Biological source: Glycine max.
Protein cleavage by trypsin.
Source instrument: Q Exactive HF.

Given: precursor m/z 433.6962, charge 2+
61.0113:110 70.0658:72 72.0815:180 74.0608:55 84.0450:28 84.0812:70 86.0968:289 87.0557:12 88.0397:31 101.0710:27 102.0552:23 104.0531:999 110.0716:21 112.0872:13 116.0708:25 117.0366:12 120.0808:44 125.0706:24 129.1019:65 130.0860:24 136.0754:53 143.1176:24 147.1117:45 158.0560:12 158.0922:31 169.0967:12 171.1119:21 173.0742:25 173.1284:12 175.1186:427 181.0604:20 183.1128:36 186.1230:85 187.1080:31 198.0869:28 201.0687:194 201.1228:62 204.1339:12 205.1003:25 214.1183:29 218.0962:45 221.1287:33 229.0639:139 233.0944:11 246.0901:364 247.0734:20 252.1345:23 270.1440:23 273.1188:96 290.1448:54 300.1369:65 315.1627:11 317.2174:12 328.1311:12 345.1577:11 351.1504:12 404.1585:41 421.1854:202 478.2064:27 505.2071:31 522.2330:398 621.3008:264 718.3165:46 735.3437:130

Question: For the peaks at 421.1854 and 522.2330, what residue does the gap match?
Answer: The residue matching the gap of 101.0476 is threonine (T), residue mass 101.0477.

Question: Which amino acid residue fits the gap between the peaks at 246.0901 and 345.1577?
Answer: The separation is 99.0676, consistent with valine (V) at residue mass 99.0684.

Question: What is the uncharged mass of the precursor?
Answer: 865.378 Da = 2 × (m/z − 1.00728).

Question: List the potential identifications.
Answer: MNVTMDR (almost certain, 99%)

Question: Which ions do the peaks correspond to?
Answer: {"175.1186": "y1", "290.1448": "y2", "421.1854": "y3", "522.2330": "y4", "621.3008": "y5", "735.3437": "y6", "246.0901": "b2", "345.1577": "b3", "158.0922": "y1-17", "273.1188": "y2-17", "404.1585": "y3-17", "505.2071": "y4-17", "718.3165": "y6-17", "229.0639": "b2-17", "328.1311": "b3-17", "218.0962": "a2", "173.1284": "int(VT-28)", "183.1128": "int(VT-18)", "186.1230": "int(NV-28)", "201.1228": "int(VT)", "205.1003": "int(TM-28)", "214.1183": "int(NV)", "233.0944": "int(TM)", "247.0734": "int(MD)", "315.1627": "int(NVT)", "72.0815": "Imm-V", "74.0608": "Imm-T", "87.0557": "Imm-N", "88.0397": "Imm-D", "104.0531": "Imm-M", "112.0872": "Imm-R-17"}

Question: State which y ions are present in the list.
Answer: y1, y2, y3, y4, y5 and y6.